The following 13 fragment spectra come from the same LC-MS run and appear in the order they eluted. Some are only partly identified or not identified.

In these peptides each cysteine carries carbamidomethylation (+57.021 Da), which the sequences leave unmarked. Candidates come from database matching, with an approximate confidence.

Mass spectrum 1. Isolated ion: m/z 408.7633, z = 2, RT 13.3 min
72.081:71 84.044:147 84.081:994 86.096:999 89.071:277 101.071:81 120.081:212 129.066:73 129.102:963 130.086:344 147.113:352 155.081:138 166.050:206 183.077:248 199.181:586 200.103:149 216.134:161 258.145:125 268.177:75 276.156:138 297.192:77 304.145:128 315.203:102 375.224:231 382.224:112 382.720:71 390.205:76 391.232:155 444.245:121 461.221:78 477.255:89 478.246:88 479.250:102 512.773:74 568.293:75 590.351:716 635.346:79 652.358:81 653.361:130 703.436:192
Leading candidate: LISKVEK
Confidence in the match: 0.90
Formula: C37H69N9O11; Calculated monoisotopic mass: 815.5117 Da; Species: Pisum sativum; Observed mass: 815.512 Da; Order not fixed by the main ion series: S3-K4
Assignments:
imm L/I 86.096
imm K-NH3 84.081
y1-H2O 129.102
y5 590.351
a2 199.181
y1 147.113
y1-NH3 130.086
y3 375.224
y6 703.436
int SK 216.134
imm E-H2O 84.044
y2 276.156
y2-H2O 258.145
int SKVE 444.245
int SKV 315.203
int SKV-H2O 297.192
imm V 72.081

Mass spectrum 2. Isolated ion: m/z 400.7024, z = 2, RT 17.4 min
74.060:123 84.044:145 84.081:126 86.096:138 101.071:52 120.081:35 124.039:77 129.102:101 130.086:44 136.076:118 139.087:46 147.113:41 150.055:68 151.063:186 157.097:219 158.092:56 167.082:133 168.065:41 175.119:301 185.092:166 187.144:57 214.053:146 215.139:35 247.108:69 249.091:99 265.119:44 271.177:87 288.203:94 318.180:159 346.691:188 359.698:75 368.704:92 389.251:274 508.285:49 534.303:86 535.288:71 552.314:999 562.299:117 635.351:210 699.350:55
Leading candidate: unidentified
Observed mass: 799.390 Da

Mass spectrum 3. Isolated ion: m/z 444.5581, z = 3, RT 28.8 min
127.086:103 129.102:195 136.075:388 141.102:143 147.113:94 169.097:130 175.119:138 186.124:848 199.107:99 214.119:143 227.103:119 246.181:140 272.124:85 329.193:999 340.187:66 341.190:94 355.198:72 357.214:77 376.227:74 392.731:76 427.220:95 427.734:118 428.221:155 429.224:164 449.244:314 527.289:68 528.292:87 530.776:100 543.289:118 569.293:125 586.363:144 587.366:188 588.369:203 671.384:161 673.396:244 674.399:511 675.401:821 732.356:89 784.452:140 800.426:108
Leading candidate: not identified
Observed mass: 1330.652 Da

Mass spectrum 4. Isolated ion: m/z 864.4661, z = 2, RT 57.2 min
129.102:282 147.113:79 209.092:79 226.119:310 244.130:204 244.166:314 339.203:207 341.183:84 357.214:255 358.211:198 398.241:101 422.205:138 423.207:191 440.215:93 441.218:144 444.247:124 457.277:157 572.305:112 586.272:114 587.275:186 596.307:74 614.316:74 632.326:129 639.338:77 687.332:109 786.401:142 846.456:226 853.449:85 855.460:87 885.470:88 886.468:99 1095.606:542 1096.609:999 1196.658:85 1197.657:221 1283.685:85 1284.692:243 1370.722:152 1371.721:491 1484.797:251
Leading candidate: not identified
Observed mass: 1726.918 Da
Seems to contain ions of: DKLSSTPLVVDDVNPK, 2+, precursor 863.97. Ions: y1 147.113, b2 244.130, y2 244.166, b3 357.214, y3 358.211, b4 444.247, y4 457.277, y5 572.305, b6 632.326, y6 687.332, y7 786.401, y8 885.470, y10 1095.606, y11 1196.658, y12 1283.685, y13 1370.722

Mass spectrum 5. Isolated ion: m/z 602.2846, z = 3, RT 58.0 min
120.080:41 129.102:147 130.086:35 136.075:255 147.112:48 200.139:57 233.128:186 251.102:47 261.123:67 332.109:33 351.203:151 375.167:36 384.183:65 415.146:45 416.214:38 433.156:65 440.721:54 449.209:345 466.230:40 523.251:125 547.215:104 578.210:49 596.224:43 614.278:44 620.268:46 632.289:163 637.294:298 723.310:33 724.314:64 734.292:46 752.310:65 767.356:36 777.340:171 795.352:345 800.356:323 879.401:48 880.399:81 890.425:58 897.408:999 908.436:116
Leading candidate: not identified
Observed mass: 1803.832 Da

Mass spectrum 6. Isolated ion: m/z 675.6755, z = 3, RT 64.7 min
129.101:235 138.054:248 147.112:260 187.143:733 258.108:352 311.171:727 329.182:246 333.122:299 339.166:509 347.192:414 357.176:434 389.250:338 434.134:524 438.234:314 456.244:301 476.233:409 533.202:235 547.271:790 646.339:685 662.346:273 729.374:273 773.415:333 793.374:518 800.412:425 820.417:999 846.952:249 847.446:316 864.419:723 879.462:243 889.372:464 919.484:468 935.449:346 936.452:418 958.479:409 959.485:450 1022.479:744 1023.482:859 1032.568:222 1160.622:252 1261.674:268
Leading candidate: unidentified
Observed mass: 2024.005 Da
Seems to contain ions of: EGAVVCASDISAAM[Oxidation]VAEAEK, 3+, precursor 675.32. Ions: y1 147.112, b3 258.108, y3 347.192, b4 357.176, b5 456.244, y4 476.233, y5 547.271, y6 646.339, y7 793.374, y8 864.419, b9 889.372, y9 935.449, y10 1022.479

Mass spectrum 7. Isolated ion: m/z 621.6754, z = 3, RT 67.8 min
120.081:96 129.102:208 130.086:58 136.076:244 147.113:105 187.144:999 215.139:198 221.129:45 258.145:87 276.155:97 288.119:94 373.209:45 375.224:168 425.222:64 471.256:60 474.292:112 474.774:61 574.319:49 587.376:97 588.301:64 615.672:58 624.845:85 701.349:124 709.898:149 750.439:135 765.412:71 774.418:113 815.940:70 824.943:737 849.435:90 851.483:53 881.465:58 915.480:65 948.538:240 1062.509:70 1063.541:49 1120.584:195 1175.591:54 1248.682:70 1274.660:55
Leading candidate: no reliable match
Observed mass: 1862.004 Da

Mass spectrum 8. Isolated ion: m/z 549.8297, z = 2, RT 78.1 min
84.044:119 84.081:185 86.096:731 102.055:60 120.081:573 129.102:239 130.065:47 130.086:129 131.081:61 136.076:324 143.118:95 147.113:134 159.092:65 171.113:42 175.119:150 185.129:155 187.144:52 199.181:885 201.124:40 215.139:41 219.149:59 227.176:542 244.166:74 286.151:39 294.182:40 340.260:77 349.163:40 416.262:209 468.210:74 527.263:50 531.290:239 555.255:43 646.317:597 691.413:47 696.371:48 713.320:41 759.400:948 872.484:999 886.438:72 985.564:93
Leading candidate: unidentified
Observed mass: 1097.645 Da

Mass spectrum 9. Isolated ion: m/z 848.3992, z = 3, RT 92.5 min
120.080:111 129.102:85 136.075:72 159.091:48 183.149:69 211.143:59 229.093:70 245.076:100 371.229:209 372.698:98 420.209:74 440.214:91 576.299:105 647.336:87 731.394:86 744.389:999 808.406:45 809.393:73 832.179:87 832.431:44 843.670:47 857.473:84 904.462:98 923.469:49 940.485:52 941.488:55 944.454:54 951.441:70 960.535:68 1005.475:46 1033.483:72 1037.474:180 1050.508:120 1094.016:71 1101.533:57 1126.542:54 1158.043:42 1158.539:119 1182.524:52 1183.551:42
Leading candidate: unidentified
Observed mass: 2542.176 Da
Seems to contain ions of: NNAGFPHNVVFDEDEIPAGVDASK, 3+, precursor 848.07. Ions: b2 229.093, y4 420.209, y6 576.299, y7 647.336, y8 744.389, y9 857.473, b9 951.441, b10 1050.508

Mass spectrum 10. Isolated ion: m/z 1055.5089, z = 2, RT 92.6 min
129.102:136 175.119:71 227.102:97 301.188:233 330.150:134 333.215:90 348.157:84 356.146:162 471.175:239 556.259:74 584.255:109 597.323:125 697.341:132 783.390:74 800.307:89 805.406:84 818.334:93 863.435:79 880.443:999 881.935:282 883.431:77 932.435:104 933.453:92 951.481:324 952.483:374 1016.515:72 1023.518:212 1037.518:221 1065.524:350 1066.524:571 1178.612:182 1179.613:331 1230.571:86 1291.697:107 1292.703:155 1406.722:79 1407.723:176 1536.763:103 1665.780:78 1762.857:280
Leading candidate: no peptide assigned
Observed mass: 2109.003 Da

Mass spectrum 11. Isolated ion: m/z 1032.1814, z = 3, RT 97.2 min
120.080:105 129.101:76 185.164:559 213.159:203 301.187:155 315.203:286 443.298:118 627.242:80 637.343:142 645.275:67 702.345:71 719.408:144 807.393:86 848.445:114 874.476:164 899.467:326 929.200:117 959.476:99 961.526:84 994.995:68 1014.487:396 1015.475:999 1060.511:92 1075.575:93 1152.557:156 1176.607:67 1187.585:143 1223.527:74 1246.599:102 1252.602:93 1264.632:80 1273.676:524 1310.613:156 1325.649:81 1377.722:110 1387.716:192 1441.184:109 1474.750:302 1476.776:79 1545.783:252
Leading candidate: unassigned
Observed mass: 3093.522 Da

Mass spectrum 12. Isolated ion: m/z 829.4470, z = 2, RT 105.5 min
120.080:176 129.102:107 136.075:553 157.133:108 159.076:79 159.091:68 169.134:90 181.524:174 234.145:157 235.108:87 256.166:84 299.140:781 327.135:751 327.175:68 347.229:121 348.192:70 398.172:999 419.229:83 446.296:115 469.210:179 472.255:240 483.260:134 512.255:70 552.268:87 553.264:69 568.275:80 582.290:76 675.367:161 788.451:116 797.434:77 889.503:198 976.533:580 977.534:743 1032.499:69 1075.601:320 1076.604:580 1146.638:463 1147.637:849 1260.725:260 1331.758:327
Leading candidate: no peptide assigned
Observed mass: 1656.879 Da
Seems to contain ions of: YYAIAVSTLNDVLSK, 2+, precursor 828.95. Ions: y2 234.145, b2 327.135, y3 347.229, b3 398.172, y4 446.296, b5 582.290, y6 675.367, y7 788.451, y8 889.503, y9 976.533, y10 1075.601, y11 1146.638

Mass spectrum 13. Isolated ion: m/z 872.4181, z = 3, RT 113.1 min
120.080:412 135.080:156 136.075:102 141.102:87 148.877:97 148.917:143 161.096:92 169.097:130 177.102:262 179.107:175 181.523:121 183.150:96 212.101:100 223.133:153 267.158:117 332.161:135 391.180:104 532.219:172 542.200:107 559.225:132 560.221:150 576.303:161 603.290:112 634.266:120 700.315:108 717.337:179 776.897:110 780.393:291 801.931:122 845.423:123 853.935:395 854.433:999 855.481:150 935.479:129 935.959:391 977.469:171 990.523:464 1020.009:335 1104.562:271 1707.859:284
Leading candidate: no confident match
Observed mass: 2614.232 Da
Seems to contain ions of: GFGGSGNPAYPGGPFFNPLGFGKDEK, 3+, precursor 872.08. Ions: y3 391.180, y5 576.303, y7 780.393, y9 990.523, y10 1104.562

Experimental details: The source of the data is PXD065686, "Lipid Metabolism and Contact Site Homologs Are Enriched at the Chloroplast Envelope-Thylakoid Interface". Taxon: Lathyrus oleraceus. The proteins had been digested by trypsin. Spectra from Orbitrap Eclipse.